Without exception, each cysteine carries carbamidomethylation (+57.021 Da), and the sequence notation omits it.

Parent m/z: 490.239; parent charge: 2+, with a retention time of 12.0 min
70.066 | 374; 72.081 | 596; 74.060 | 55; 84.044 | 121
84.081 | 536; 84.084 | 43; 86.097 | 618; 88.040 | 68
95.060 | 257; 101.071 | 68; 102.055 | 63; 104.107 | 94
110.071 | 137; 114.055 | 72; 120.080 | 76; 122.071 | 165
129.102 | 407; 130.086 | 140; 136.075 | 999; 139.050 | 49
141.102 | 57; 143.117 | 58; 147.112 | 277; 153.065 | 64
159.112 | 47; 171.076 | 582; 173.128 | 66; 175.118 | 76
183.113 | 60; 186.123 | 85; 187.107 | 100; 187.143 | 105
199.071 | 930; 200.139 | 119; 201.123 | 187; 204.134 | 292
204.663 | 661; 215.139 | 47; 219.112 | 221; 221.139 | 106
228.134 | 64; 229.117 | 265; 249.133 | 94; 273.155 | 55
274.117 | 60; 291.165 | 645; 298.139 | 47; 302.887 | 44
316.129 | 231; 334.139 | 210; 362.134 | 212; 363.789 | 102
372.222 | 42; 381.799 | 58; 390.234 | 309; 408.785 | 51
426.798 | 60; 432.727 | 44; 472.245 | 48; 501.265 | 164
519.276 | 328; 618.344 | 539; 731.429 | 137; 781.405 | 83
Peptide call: [+26.0157]-DGYVEVSGK
Conf.: 90%
Modified residues: an acetaldehyde adduct on the N-terminus
Matched intensity: 64%
Bonds covered: 7 of 8
Protein match: Heat shock protein beta-8 (Hspb8, Q9JK92)
Location: 116-124
Precursor neutral mass: 978.463 Da
Assigned peaks:
- imm V, 72.081
- imm E-H2O, 84.044
- imm K-NH3, 84.081
- imm D, 88.040
- imm E, 102.055
- a1, 114.055
- y1-H2O, 129.102
- y1-NH3, 130.086
- imm Y, 136.075
- y1, 147.112
- a2, 171.076
- y2-H2O, 186.123
- y2-NH3, 187.107
- b2, 199.071
- int. VE-CO, 201.123
- y2, 204.134
- int. VE, 229.117
- y3-H2O, 273.155
- y3, 291.165
- a3, 334.139
- b3, 362.134
- y4-H2O, 372.222
- y4, 390.234
- y5-H2O, 501.265
- y5, 519.276
- y6, 618.344
- y7, 781.405

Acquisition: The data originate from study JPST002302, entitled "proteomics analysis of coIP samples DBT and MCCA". Source species: Mus musculus. The peptides result from digestion with trypsin. The measurements used Q Exactive as the mass spectrometer and HCD for fragmentation.